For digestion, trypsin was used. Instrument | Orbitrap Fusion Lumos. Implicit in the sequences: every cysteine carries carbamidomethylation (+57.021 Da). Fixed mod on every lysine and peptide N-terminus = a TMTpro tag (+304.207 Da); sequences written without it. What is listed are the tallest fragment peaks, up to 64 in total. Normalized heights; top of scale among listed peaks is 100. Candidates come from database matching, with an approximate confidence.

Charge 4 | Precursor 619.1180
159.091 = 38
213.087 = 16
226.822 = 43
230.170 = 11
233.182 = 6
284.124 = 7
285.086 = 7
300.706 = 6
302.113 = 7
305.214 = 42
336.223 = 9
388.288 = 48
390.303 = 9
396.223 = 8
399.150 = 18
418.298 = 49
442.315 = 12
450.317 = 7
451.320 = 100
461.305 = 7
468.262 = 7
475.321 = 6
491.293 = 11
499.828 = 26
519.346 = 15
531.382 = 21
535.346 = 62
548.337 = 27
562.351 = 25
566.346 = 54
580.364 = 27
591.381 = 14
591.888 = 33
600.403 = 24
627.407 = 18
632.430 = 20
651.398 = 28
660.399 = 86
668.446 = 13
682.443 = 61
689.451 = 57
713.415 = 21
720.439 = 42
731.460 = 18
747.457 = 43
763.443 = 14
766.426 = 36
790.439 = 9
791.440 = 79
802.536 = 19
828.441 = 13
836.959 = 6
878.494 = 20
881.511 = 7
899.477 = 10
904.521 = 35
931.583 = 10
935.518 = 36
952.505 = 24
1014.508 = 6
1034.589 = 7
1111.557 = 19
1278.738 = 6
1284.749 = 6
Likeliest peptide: ITLN[Deamidated]MGVGEAIADKK
Confidence in the match: high
Calculated mass: 2472.4443 Da
Share of listed intensity explained: 34%
Bond coverage: 13 of 14
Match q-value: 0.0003
Matched peaks:
159.091 = 38 = ?
213.087 = 16 = ?
226.822 = 43 = ?
230.170 = 11 = ?
233.182 = 6 = ?
284.124 = 7 = ?
285.086 = 7 = ?
300.706 = 6 = ?
302.113 = 7 = ?
305.214 = 42 = tag ion
336.223 = 9 = ?
388.288 = 48 = ?
390.303 = 9 = a1
396.223 = 8 = ?
399.150 = 18 = ?
418.298 = 49 = b1
442.315 = 12 = y2++
450.317 = 7 = ?
451.320 = 100 = y1
461.305 = 7 = ?
468.262 = 7 = ?
475.321 = 6 = ?
491.293 = 11 = ?
499.828 = 26 = y3++
519.346 = 15 = b2
531.382 = 21 = ?
535.346 = 62 = y4++
548.337 = 27 = ?
562.351 = 25 = ?
566.346 = 54 = ?
580.364 = 27 = ?
591.381 = 14 = ?
591.888 = 33 = y5++
600.403 = 24 = ?
627.407 = 18 = y6++
632.430 = 20 = b3
651.398 = 28 = ?
660.399 = 86 = ?
668.446 = 13 = ?
682.443 = 61 = ?
689.451 = 57 = ?
713.415 = 21 = ?
720.439 = 42 = y8++
731.460 = 18 = ?
747.457 = 43 = b4
763.443 = 14 = ?
766.426 = 36 = ?
790.439 = 9 = ?
791.440 = 79 = ?
802.536 = 19 = ?
828.441 = 13 = ?
836.959 = 6 = ?
878.494 = 20 = b5
881.511 = 7 = ?
899.477 = 10 = ?
904.521 = 35 = ?
931.583 = 10 = ?
935.518 = 36 = b6
952.505 = 24 = ?
1014.508 = 6 = ?
1034.589 = 7 = b7
1111.557 = 19 = ?
1278.738 = 6 = ?
1284.749 = 6 = ?